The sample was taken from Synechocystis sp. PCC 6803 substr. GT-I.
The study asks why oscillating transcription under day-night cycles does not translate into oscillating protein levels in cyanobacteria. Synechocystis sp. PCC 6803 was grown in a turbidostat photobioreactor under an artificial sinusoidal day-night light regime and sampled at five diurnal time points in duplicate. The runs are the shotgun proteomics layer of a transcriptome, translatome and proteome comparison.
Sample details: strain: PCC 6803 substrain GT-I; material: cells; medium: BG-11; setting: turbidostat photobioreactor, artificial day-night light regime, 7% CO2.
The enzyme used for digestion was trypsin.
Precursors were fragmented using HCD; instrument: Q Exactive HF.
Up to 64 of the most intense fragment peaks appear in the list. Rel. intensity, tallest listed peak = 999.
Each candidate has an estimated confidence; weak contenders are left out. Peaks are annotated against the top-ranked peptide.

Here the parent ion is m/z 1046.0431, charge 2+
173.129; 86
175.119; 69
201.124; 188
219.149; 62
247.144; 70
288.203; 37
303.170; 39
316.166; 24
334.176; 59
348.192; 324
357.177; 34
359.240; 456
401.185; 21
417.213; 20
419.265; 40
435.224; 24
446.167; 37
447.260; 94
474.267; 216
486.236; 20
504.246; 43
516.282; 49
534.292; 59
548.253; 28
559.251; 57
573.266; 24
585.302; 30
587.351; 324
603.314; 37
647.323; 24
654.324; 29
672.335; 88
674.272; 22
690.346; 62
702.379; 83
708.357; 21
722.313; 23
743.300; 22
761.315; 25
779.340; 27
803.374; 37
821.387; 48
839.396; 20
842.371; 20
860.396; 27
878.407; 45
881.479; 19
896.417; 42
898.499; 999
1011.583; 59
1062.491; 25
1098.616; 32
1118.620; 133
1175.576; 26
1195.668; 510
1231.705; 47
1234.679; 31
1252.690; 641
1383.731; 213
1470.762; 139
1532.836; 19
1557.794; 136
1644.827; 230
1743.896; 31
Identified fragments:
y1	175.119
y2	288.203
b4	446.167
b5	559.251
b6	674.272
b7-H2O	743.300
b7	761.315
b8-H2O	842.371
y9	1118.620
y10	1231.705
y13	1532.836
Best match: (-17.03)-QGYNLDSVLPKDEVVYLR 90%
PTMs: cyclisation to pyroglutamate on the N-terminus | Formula: C95H147N23O30 | Calculated mass: 2090.0684 Da | Intensity explained: 7% | Backbone bonds with an ion: 8 of 17 | Source protein: Cyanophycin synthetase (cphA, P73833) | Protein positions: 373-390 | Organism: Synechocystis sp. | Observed mass: 2090.072 Da | Order taken from the database: Q1-N4, P10-Y16
Probably mixed in: TVFVSSSMGPSIPVDINALR (2+, m/z 1045.55): b2 201.124, b3 348.192, y3 359.240, b4 447.260, b5 534.292, b7 708.357, b8 839.396, b9 896.417